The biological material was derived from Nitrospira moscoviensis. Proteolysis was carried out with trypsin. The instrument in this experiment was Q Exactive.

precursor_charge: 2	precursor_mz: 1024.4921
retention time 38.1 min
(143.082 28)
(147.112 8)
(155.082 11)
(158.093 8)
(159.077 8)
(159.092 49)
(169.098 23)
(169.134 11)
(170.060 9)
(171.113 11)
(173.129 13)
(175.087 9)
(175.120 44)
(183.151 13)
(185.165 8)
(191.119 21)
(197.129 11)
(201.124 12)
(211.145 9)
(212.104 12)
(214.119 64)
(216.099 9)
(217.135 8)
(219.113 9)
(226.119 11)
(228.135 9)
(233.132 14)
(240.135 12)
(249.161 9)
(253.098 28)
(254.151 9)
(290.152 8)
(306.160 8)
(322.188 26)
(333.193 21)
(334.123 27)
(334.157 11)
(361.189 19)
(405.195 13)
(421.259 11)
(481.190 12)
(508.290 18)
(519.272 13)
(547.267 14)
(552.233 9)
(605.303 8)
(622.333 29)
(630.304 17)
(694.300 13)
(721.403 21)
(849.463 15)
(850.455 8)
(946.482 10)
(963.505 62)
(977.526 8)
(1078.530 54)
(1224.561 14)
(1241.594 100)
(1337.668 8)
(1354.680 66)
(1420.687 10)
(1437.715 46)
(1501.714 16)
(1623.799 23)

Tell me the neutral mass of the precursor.
Applying (m/z − 1.00728) × 2 yields 2046.970 Da.

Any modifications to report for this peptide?
Yes, this peptide has oxidation on M6.

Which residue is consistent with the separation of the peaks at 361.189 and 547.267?
Gap 186.078: tryptophan (W), residue mass 186.079.

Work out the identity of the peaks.
143.082 b2 | 158.093 y1-NH3 | 159.092 immonium W | 175.120 y1 | 191.119 int. AF-CO | 214.119 b3 | 219.113 int. AF | 228.135 int. QV | 290.152 int. AAF | 306.160 int. FW-CO | 322.188 y2 | 333.193 a4 | 334.123 int. WM[Oxidation] | 334.157 int. FW | 361.189 b4 | 405.195 int. AFW | 421.259 y3 | 481.190 int. FWM[Oxidation] | 508.290 y4 | 519.272 a5 | 547.267 b5 | 552.233 int. AFWM[Oxidation] | 605.303 y5-NH3 | 622.333 y5 | 630.304 b6-CH4SO | 694.300 b6 | 721.403 y6 | 849.463 y7 | 946.482 y8-NH3 | 963.505 y8 | 1078.530 y9 | 1224.561 y10-NH3 | 1241.594 y10 | 1354.680 y11 | 1437.715 y12-CH4SO | 1501.714 y12 | 1623.799 y13-CH4SO

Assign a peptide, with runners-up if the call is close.
AAAFWM[Oxidation]IYDNQVNSVFR (0.99)

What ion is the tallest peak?
m/z 1241.594 is labelled y10, which refers to the last 10 residues (YDNQVNSVFR), charge 1+.